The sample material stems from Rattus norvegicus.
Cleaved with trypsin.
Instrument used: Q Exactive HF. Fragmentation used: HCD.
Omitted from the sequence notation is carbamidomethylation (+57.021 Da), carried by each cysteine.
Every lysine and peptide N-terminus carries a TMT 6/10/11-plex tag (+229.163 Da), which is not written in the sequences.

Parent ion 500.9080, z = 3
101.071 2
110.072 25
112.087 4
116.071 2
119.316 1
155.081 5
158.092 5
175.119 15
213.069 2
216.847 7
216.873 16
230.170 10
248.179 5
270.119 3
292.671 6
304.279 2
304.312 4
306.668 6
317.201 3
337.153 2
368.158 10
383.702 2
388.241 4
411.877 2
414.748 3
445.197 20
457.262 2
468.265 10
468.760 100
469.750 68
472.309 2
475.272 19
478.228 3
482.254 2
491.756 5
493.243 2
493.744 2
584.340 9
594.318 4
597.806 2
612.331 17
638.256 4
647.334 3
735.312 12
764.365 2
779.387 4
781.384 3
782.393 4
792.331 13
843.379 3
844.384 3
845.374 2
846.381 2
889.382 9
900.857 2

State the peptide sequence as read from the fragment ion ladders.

A precursor at m/z 500.9080 with charge 3+ means a neutral mass of 1499.702 Da.

y ladder (C-terminus first), start = water + proton (19.018):
y1 175.119: +156.101 = R
y? 478.228: +303.109 = an open gap
y? 638.256: +160.028 = C(+57.02)
y? 735.312: +97.056 = P
y? 792.331: +57.019 = G
y? 889.382: +97.051 = P
Between the last y ion and the whole peptide (MH+): 611.33 = an open gap

b ladder from the N-terminus, baseline proton = 1.007:
b1 317.201: +316.194 = S with the terminal +229.16
b2 388.241: +71.040 = A
b3 475.272: +87.031 = S
b4 612.331: +137.059 = H

Partial sequence: SASHPGPC<gap 303.109>R.

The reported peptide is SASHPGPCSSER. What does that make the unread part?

Gap 303.109 -> SSE (303.107)
Peptide mass: 1499.699 Da (calculated).

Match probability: 0.99
Fragment annotation:
m/z 110.072: H immonium
m/z 112.087: R-NH3 immonium
m/z 158.092: y1-NH3
m/z 175.119: y1
m/z 230.170: tag ion
m/z 306.668: b4++
m/z 317.201: b1
m/z 368.158: y6++
m/z 383.702: b6++
m/z 388.241: b2
m/z 445.197: y8++
m/z 457.262: b3-H2O
m/z 475.272: b3
m/z 478.228: y4
m/z 584.340: a4
m/z 594.318: b4-H2O
m/z 612.331: b4
m/z 638.256: y5
m/z 735.312: y6
m/z 792.331: y7
m/z 889.382: y8